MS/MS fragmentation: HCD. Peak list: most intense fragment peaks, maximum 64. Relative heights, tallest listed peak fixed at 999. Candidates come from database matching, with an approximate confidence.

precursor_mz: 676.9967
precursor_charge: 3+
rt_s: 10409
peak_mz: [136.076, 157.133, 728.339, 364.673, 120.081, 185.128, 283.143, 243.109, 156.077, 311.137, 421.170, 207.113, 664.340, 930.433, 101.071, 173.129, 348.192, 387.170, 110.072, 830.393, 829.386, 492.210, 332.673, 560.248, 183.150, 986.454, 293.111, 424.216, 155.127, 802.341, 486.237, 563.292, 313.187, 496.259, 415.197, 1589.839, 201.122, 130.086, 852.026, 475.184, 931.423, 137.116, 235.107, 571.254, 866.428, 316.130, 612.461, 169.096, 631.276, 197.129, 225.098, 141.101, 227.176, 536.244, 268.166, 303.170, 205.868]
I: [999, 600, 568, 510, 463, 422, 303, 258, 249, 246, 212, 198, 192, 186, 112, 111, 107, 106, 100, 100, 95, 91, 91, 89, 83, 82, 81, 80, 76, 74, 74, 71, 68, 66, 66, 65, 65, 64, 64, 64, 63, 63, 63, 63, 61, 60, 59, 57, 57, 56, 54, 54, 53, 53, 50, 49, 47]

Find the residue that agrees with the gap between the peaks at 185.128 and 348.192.
Peak-to-peak difference 163.064; matches tyrosine (Y), residue mass 163.063.

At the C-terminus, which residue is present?
Histidine (H)

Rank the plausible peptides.
ALYFYEQAITTPAM[Oxidation]AVSH
Est. probability: 0.99

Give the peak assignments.
immonium Q: 101.071
immonium H: 110.072
immonium F: 120.081
immonium Y: 136.076
internal-PA-CO: 141.101
y1: 156.077
a2: 157.133
internal-PA: 169.096
b2: 185.128
y4 2+: 207.113
y2-H2O: 225.098
y2: 243.109
internal-YF-CO: 283.143
internal-YE: 293.111
internal-YF: 311.137
internal-QAI: 313.187
internal-PAM[Oxidation]: 316.130
y7-CH4SO 2+: 332.673
b3: 348.192
y7 2+: 364.673
internal-PAM[Oxidation]A: 387.170
y8 2+: 415.197
internal-YEQ: 421.170
internal-PAM[Oxidation]AV: 486.237
internal-YEQA: 492.210
y5: 560.248
y7-CH4SO: 664.340
y7: 728.339
y8: 829.386
y8 M+1: 830.393
y9: 930.433
b8: 986.454

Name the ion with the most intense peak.
m/z 136.076, ion immonium Y, the immonium ion of tyrosine.

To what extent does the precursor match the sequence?
Calculation gives m/z 676.9960, hence an error of +1.0 ppm.